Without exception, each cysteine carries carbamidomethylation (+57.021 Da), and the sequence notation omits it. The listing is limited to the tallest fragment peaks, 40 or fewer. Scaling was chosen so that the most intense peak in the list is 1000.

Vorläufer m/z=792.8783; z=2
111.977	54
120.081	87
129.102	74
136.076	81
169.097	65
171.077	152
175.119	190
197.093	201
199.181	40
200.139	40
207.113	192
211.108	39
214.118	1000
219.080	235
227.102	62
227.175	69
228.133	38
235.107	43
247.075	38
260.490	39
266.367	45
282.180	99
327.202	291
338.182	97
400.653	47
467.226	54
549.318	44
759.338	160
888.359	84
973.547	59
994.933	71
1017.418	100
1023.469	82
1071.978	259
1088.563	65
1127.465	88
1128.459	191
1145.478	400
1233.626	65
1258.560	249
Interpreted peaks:
b2 214.118
y8 1145.478
b3 327.202
y9 1258.560
b2-NH3 197.093
y8-NH3 1128.459
y1 175.119
y5 759.338
y7 1017.418
y2 338.182
y8-H2O 1127.465
immonium Y 136.076
internal II 227.175
y3 467.226
internal NI-CO 200.139
internal II-CO 199.181
internal NI 228.133
Sequence: VNIIQEEYQ(deam)EYR (0.99)
Matched intensity: 62% | Bond coverage: 8 of 11 | Protein match: DIS3-like exonuclease 1 (DIS3L, Q8TF46) | Location: 1015-1026 | Precursor neutral mass: 1583.742 Da

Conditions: Source organism: Homo sapiens. Proteins were proteolysed with trypsin. Fragmentation = HCD.